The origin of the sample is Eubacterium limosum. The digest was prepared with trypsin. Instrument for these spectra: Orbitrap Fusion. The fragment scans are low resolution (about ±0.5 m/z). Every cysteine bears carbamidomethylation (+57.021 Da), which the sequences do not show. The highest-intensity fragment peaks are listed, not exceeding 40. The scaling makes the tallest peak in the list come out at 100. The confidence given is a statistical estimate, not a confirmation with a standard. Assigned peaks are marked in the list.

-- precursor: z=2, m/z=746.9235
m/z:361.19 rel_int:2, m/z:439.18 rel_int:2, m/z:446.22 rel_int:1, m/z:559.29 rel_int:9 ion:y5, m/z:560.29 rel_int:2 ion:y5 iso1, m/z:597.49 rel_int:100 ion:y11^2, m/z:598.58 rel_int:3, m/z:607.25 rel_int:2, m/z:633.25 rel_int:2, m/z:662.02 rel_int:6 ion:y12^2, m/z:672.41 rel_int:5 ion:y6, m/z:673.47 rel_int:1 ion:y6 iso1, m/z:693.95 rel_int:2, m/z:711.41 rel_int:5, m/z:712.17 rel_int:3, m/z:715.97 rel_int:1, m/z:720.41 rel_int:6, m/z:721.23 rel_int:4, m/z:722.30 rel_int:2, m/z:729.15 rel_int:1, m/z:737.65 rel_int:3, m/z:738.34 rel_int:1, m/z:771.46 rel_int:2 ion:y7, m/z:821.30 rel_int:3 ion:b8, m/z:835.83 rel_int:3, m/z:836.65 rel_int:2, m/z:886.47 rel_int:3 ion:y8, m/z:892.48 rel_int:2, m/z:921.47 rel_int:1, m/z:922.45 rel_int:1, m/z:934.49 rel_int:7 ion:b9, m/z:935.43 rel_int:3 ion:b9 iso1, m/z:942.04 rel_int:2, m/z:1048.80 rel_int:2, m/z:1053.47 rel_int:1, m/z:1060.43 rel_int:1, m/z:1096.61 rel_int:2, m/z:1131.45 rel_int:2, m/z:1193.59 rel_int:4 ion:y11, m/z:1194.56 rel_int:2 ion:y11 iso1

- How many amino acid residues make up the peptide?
  It has 14 residues.

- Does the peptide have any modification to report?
  Nope.

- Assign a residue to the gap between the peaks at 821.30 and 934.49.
  Here the gap is 113.19, a match for leucine or isoleucine (L/I) with its residue mass of 113.08.

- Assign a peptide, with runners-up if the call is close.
  * GIEPPIDVLPSLSR (confidence 0.99)

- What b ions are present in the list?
  b8 and b9.

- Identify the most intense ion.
  m/z 597.49 represents y11^2, namely the last 11 residues (PPIDVLPSLSR), charge 2+.

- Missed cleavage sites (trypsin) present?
  Count: 0.